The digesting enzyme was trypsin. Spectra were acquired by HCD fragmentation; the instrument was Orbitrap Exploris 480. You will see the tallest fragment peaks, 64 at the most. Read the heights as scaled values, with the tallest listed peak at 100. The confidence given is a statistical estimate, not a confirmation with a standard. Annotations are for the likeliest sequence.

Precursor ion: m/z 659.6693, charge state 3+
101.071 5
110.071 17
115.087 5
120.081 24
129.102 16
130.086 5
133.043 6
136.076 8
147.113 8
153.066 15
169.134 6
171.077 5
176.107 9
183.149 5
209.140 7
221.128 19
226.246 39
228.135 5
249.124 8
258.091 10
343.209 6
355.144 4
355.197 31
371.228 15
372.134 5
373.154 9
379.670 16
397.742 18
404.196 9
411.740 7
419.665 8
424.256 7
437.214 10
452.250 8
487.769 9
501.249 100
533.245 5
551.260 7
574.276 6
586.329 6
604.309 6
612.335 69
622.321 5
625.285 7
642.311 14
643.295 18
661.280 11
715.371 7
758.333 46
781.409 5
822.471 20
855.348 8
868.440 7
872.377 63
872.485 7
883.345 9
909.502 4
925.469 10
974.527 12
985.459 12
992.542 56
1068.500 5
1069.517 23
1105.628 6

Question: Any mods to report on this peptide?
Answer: Yes, the peptide carries dehydration on T10, carbamidomethylation on C14 and carbamidomethylation on C17.

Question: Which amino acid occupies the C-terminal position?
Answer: Lysine, i.e. K.

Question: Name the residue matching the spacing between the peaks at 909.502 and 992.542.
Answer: A gap of 83.040 fits threonine (T) with dehydration, residue mass 83.037.

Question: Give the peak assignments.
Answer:
147.113 → y1 +K
404.196 → y3 +PC[Carbamidomethyl]
501.249 → y4 +P
661.280 → y5 +C[Carbamidomethyl]
758.333 → y6 +P
379.670 → y6^2+
872.377 → y7 +N
985.459 → y8 +I
1068.500 → y9 +T[Dehydrated]
371.228 → b3 +KLE
612.335 → b6 +PSG
355.197 → b7^2+ +P
822.471 → b8 +I
411.740 → b8^2+
909.502 → b9 +S
992.542 → b10 +T[Dehydrated]
1105.628 → b11 +I
129.102 → y1-H2O
130.086 → y1-NH3
855.348 → y7-NH3
974.527 → b10-H2O
487.769 → b10-H2O^2+
153.066 → ST[Dehydrated]-H2O internal
171.077 → ST[Dehydrated] internal
228.135 → IN internal
258.091 → PC[Carbamidomethyl] internal
355.144 → PC[Carbamidomethyl]P internal
372.134 → NPC[Carbamidomethyl] internal
452.250 → PSGPI internal
133.043 → Imm-C(cam)

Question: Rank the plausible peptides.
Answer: KLEPSGPIST[Dehydrated]INPC[Carbamidomethyl]PPC[Carbamidomethyl]K, probability 0.90

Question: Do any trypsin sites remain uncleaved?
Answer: The missed-cleavage count is 1, with no cut after K1.

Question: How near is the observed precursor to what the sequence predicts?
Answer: We calculate m/z 659.6693, so the error is +0.1 ppm.

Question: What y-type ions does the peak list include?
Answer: y1, y3, y4, y5, y6, y7, y8 and y9.